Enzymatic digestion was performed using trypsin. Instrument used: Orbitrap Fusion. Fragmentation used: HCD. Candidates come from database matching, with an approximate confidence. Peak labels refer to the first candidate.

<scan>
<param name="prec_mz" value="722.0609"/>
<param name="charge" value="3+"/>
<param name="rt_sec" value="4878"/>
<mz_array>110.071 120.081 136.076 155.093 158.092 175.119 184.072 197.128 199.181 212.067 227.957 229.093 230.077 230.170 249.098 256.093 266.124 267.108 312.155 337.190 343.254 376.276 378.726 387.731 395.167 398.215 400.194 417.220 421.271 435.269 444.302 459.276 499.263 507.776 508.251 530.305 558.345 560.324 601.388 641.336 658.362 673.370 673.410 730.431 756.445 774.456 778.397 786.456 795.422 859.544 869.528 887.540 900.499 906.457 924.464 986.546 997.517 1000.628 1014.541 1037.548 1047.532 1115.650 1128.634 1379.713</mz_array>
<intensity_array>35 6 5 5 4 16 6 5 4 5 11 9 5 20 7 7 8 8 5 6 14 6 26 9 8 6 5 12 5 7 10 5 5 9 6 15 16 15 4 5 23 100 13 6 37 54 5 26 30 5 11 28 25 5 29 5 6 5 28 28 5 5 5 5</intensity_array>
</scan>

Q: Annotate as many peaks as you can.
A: y1 +R (175.119); y3 +QN (417.220); y4 +I (530.305); y5 +Q (658.362); y6 +H (795.422); y6(2+) (398.215); y7 +E (924.464); y8 +I (1037.548); b1 +[+229.1629]-L (343.254); b2 +T (444.302); b3 +N (558.345); b4 +D (673.370); b5 +I (786.456); b6 +N (900.499); b7 +N (1014.541); y1-NH3 (158.092); y3-NH3 (400.194); y5-NH3 (641.336); y6-NH3 (778.397); y7-H2O (906.457); b7-NH3 (997.517); a7 (986.546); internal-NN (229.093); internal-ND (230.077); internal-EH-H2O (249.098); internal-HQ (266.124); internal-EH (267.108); internal-EHQ (395.167); internal-IEHQ (508.251); imm H (110.071); cleaved tag (230.170)

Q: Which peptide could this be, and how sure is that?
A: [+229.1629]-LTNDINNIIEHQIQNR (secure, 99%)